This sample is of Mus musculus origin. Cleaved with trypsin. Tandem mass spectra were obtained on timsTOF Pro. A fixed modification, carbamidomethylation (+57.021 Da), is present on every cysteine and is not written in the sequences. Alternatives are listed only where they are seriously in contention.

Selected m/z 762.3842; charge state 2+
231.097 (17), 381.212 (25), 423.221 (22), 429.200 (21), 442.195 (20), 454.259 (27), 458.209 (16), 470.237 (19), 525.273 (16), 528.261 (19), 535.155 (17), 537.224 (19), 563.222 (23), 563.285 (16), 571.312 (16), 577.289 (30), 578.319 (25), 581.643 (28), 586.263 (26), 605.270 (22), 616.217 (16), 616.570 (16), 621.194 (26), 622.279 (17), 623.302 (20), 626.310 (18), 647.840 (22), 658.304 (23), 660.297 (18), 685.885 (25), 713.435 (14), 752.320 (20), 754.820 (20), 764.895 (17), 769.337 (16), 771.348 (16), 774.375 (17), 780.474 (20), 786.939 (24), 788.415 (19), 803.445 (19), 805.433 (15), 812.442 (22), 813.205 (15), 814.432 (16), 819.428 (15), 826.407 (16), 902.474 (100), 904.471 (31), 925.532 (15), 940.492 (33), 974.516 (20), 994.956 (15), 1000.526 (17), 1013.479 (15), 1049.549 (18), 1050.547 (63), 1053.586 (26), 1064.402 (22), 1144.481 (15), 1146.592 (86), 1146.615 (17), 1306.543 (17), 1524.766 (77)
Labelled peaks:
mz,ion
805.433,y7+
902.474,y8+ +P
1049.549,y9+ +F
525.273,y9++
1146.615,y10+ +P
231.097,b2+ +ET
622.279,b5+ +FPF
788.415,y7-NH3+
Peptide: ETFPFPTTLDIDK, 0.90
PTMs: none; Molecular formula: C71H106N14O23; Calculated mass: 1522.7555 Da; Error: -1.1 ppm; Explained intensity: 14%; Cleavages seen: 5 of 12; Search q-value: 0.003; Protein: Small membrane A-kinase anchor protein (Q9CPS8); Protein positions: 8-20; Species: Mus musculus; Measured neutral mass: 1522.754 Da; Order taken from the database: E1-T2, T7-K13